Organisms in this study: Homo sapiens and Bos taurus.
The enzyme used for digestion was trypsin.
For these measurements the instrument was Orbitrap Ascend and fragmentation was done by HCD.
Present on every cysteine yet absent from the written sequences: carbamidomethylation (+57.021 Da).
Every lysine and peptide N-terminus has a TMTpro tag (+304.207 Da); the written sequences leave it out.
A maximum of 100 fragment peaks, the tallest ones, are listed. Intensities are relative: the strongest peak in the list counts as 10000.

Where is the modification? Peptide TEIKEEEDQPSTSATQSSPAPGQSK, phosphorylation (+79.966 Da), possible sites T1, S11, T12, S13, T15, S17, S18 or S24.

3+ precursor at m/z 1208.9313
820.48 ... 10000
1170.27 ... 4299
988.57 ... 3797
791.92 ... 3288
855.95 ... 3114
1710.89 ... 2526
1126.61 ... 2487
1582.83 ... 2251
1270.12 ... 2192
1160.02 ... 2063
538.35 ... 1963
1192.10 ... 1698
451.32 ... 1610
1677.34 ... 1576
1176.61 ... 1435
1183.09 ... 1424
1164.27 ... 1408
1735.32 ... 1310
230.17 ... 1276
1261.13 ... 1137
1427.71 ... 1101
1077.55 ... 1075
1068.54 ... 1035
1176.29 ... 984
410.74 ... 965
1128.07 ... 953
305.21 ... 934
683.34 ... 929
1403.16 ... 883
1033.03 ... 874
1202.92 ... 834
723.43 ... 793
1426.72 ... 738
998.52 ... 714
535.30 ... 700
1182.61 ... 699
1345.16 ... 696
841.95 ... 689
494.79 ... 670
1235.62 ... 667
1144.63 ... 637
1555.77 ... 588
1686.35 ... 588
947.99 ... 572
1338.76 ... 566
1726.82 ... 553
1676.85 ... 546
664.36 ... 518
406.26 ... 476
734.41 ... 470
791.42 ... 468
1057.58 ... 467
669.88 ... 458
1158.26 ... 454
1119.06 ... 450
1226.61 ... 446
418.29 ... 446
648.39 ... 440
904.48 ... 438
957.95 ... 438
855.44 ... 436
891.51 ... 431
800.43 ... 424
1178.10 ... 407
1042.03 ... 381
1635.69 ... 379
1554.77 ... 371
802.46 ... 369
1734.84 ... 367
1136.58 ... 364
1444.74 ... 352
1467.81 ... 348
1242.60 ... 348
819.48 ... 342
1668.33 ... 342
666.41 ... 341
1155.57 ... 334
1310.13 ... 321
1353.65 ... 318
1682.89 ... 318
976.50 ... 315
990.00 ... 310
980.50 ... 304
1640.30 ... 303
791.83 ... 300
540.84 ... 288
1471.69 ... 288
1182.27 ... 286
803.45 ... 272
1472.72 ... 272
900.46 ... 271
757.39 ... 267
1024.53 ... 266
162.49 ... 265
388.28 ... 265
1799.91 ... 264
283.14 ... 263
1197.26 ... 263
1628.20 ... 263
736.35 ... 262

S18 bears the modification, and the peptide is TEIKEEEDQPSTSATQSS(+79.97)PAPGQSK. Judged by y8 at 1155.57 and b17 2+ at 1235.62, the fit is to S18 and not to S17. b15 2+ at 1128.07, b16 2+ at 1192.10 and b17 2+ at 1235.62 can be matched with the modification on S18, but not with it on T15. Putting the modification on S18 matches b14 2+ at 1077.55, b15 2+ at 1128.07 and b16 2+ at 1192.10; putting it on S13 does not.

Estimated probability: 99%
Marked peaks:
283.14 internal PGQ
305.21 tag ion
406.26 b1
410.74 y5 2+
451.32 y1
494.79 y7 2+
535.30 b2
538.35 y2
540.84 b4 2+
648.39 b3
666.41 y3
669.88 b6 2+
723.43 y4
734.41 b7 2+
736.35 y11 2+
791.92 b8 2+
802.46 y5-H2O
803.45 y5-NH3
820.48 y5
855.95 b9 2+
891.51 y6
904.48 b10 2+
947.99 b11 2+
957.95 y16 2+
988.57 y7
990.00 b12-NH3 2+
998.52 b12 2+
1033.03 b13-H2O 2+
1042.03 b13 2+
1057.58 y8-H3PO4
1068.54 b14-H2O 2+
1077.55 b14 2+
1119.06 b15-H2O 2+
1128.07 b15 2+
1144.63 y9-H3PO4
1155.57 y8
1183.09 b16-H2O 2+
1192.10 b16 2+
1202.92 prec-H2O 3+
1226.61 b17-H2O 2+
1235.62 b17 2+
1242.60 y9
1270.12 b18-H3PO4 2+
1338.76 b6
1403.16 b20 2+
1467.81 b7
1471.69 y11
1582.83 b8
1710.89 b9